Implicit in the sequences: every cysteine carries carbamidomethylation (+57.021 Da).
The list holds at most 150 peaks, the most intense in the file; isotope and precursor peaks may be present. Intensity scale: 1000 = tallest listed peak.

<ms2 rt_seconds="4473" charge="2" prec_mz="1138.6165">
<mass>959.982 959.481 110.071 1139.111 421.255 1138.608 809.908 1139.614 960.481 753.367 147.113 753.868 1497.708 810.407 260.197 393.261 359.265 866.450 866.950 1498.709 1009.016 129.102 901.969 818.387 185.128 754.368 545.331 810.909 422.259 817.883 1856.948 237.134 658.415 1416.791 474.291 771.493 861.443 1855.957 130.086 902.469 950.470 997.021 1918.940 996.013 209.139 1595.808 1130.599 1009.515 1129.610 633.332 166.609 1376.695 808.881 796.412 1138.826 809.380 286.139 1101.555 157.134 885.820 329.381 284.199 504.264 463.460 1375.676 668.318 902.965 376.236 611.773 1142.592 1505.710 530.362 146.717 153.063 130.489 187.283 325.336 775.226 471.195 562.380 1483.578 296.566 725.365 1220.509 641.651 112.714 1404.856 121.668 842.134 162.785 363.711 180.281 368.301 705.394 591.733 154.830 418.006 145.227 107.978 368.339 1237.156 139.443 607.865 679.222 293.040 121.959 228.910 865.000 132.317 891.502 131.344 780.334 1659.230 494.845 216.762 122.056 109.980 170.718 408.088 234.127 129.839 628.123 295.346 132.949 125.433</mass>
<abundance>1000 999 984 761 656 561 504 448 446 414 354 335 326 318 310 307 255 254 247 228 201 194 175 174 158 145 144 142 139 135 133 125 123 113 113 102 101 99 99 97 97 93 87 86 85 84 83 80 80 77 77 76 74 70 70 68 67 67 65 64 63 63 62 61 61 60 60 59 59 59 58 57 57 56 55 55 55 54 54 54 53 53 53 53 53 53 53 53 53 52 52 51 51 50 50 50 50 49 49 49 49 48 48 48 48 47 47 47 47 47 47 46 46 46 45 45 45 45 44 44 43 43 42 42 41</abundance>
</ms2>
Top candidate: ALVHPDLDRETEEILADVLK, confident
Calculated monoisotopic mass: 2275.2060 Da
Mass error: +5.5 ppm
Matched intensity: 71%
Bond coverage: 13 of 19
Taxon: Homo sapiens
Stretches of unproven order: A1-L2, P5-D6, L7-D8, R9-E12
Ion assignments:
- immonium H, 110.071
- y1-H2O, 129.102
- y1-NH3, 130.086
- y1, 147.113
- a2, 157.134
- b2, 185.128
- int(VH-CO), 209.139
- int(VH), 237.134
- y2, 260.197
- b3, 284.199
- int(ADV), 286.139
- y3, 359.265
- a4, 393.261
- b4, 421.255
- b4 iso1, 422.259
- y4, 474.291
- y5, 545.331
- b6, 633.332
- y6, 658.415
- b13++, 753.367
- b13++ iso1, 753.868
- b13++ iso2, 754.368
- y7, 771.493
- b14++, 809.908
- b14++ iso1, 810.407
- b14++ iso2, 810.909
- b8, 861.443
- b15++, 866.450
- b15++ iso1, 866.950
- b16++, 901.969
- b16++ iso1, 902.469
- b16++ iso2, 902.965
- b17-H2O++, 950.470
- b17++, 959.481
- b17++ iso1, 959.982
- b17++ iso2, 960.481
- y17++, 997.021
- b18++, 1009.016
- b18++ iso1, 1009.515
- prec-H2O++, 1129.610
- prec++, 1138.608
- prec++ iso1, 1139.111
- prec++ iso2, 1139.614
- b12, 1376.695
- b13, 1505.710
- y16, 1855.957
- y16 iso1, 1856.948

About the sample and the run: Taxon: Homo sapiens. The sample: clinical group: histologically normal; time: adult; material: lung; extract: basic reversed-phase peptide fractionation; method: basic reversed-phase fractionation, LTQ Orbitrap Velos; fraction: 22. Fragmentation by HCD.